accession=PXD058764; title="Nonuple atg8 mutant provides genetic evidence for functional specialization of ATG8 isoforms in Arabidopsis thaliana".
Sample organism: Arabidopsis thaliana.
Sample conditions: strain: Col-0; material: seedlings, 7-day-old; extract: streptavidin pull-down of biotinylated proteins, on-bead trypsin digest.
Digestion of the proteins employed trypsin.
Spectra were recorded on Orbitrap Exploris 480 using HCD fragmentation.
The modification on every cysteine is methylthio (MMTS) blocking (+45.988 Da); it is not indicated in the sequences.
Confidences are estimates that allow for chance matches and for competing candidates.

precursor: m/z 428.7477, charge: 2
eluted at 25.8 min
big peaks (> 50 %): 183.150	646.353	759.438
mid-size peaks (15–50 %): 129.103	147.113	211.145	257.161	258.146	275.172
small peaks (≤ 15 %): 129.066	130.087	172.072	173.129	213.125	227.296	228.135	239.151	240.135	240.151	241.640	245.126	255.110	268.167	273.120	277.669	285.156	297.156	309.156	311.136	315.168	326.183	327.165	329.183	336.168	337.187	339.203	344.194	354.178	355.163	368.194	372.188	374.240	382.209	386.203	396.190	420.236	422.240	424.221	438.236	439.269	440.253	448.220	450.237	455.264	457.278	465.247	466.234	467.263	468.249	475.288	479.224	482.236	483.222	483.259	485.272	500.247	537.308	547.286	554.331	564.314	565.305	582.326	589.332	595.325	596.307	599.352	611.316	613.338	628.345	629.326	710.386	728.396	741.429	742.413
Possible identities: {"PLGNTVQK": "secure, 99%"}
Modifications: none | Chemical formula: C37H65N11O12 | Calculated mass: 855.4814 Da | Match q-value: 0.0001 | Order not fixed by the main ion series: none
Assignments:
ion	m/z
y1-H2O	129.103
y1-NH3	130.087
y1	147.113
int GN	172.072
a2	183.150
b2	211.145
int VQ	228.135
int GNT-H2O	255.110
y2-H2O	257.161
y2-NH3	258.146
b3	268.167
int GNT	273.120
y2	275.172
int LGN	285.156
y6-NH3^2	315.168
int TVQ	329.183
int GNTV	372.188
y3	374.240
b4	382.209
int LGNT	386.203
parent-NH3^2	420.236
a5	455.264
y4-H2O	457.278
b5-H2O	465.247
b5-NH3	466.234
y4	475.288
b5	483.259
a6	554.331
b6-H2O	564.314
b6-NH3	565.305
b6	582.326
y5	589.332
y6-H2O	628.345
y6-NH3	629.326
y6	646.353
b7	710.386
y7-H2O	741.429
y7-NH3	742.413
y7	759.438